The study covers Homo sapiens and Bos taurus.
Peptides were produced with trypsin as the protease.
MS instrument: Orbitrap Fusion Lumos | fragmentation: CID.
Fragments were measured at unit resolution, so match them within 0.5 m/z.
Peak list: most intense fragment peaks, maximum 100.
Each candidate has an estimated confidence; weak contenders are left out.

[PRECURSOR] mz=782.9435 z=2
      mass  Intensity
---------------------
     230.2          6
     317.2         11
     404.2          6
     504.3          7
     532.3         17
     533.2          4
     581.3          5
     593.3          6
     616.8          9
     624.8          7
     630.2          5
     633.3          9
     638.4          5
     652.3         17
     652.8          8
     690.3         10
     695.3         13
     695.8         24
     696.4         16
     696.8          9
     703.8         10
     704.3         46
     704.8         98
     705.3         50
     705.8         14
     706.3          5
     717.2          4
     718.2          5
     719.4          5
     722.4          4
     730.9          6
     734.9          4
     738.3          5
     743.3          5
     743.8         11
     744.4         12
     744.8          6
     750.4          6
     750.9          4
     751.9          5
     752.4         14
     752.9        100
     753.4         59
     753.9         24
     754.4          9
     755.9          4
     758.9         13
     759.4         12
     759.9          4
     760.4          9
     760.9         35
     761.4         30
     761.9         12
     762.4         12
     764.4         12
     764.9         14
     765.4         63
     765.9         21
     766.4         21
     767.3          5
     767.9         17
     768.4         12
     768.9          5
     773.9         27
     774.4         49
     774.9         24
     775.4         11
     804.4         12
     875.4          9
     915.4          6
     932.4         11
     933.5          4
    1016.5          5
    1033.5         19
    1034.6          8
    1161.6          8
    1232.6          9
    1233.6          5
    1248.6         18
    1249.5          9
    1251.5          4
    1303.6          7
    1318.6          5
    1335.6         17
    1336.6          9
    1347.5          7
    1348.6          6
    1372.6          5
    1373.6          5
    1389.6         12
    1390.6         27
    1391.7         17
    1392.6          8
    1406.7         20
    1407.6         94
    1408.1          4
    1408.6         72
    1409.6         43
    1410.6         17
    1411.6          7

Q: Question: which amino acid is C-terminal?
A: R = arginine.

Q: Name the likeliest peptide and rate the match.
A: [TMT6plex]-SSQTQNK[TMT6plex]ASR
Est. probability: 99%
Also possible: none

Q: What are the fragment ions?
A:
ion	m/z
y4+	690.3
y5+	804.4
y6+	932.4
y7+	1033.5
y8+	1161.6
y8++	581.3
y9+	1248.6
y9++	624.8
b1+	317.2
b2+	404.2
b3+	532.3
b4+	633.3
b5+	761.4
b6+	875.4
b7+	1232.6
b8+	1303.6
b8++	652.3
b9+	1390.6
b9++	695.8
y6-NH3+	915.4
y7-NH3+	1016.5
b5-H2O+	743.3
b5-NH3+	744.4
b9-H2O+	1372.6
a3+	504.3
parent-H2O++	773.9
b3+ M+1	533.2
y6+ M+1	933.5
y7+ M+1	1034.6
b7+ M+1	1233.6
y9+ M+1	1249.5
b9+ M+1	1391.7

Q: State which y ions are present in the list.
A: y4, y5, y6, y7, y8 and y9.

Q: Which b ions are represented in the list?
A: b1, b2, b3, b4, b5, b6, b7, b8 and b9.

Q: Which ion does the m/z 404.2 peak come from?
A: At m/z 404.2 the ion is b2+, which denotes the first 2 residues (SS), charge 1+.